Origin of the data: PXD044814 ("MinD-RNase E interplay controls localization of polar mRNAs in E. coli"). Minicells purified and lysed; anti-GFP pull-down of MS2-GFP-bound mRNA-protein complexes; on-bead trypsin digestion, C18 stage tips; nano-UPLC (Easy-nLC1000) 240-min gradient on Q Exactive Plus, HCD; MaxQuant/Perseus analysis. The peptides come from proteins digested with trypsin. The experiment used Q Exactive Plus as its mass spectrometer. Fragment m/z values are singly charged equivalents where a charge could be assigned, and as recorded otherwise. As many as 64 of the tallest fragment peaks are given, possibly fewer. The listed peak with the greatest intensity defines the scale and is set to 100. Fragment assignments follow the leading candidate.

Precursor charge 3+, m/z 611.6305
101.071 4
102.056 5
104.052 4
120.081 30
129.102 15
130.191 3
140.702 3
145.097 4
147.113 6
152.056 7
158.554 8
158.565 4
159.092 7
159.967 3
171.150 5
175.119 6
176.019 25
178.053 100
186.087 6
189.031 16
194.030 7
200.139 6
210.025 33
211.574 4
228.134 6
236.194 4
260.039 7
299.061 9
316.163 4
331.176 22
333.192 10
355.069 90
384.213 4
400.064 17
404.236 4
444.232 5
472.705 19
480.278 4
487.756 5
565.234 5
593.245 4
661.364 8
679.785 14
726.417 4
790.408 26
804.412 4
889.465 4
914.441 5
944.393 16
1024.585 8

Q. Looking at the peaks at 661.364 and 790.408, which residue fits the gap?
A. A difference of 129.044 is observed; it matches glutamate (E), residue mass 129.043.

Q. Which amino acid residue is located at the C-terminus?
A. Lysine, written K.

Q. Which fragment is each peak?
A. 101.071 is immonium Q; 102.056 is immonium E; 129.102 is y1-H2O; 147.113 is y1; 159.092 is immonium W; 316.163 is y2-NH3; 333.192 is y2; 444.232 is b3; 472.705 is b7(2+); 661.364 is y6; 790.408 is y7; 889.465 is y8; 944.393 is b7

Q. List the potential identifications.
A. TWRPC[Carbamidomethyl]DQVESAVAWK
Certainty: 99%
Lower-ranked matches: none found

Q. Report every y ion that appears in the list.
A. y1, y2, y6, y7 and y8.

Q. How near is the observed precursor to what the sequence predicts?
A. We calculate m/z 611.6298, so the error is +1.2 ppm.

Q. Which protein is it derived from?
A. Transketolase 1 (tktA, P27302), residues 490 to 504.

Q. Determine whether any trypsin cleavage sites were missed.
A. None.